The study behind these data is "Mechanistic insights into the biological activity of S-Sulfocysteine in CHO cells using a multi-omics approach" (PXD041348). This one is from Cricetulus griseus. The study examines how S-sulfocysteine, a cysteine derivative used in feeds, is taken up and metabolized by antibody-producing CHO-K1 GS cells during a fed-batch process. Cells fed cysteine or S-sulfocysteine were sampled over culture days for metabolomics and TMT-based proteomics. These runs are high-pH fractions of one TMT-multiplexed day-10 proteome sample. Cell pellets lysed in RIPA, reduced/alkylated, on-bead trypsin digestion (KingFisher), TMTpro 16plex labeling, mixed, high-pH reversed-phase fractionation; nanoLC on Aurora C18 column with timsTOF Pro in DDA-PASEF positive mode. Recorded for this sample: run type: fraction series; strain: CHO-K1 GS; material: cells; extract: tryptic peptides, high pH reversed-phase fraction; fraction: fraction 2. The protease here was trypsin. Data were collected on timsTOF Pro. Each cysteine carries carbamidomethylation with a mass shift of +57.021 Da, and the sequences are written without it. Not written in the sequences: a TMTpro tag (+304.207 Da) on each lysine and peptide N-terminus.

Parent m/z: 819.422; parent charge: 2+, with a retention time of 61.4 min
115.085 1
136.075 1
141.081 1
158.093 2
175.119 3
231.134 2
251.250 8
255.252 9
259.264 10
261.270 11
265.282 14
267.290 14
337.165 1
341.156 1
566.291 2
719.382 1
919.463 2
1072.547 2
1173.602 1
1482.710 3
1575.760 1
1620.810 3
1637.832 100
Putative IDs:
#1 CTPANAPVGQYR - 0.90
PTMs: only the fixed ones | Chemical formula: C64[13C]7H113N19[15N]2O21S | Monoisotopic mass: 1636.8316 Da | Bond coverage: 4 of 11 | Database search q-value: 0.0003 | Protein: Protein-glutamine gamma-glutamyltransferase 2 (Tgm2, G3GXZ0) | Location: 105-116 | Taxon: Cricetulus griseus | Neutral mass: 1636.829 Da
Fragment assignments: 175.119 y1 | 719.382 y6 | 1072.547 y10 | 1173.602 y11 | 566.291 b2 | 919.463 b6 | 158.093 y1-NH3 | 1637.832 precursor | 136.075 imm. Y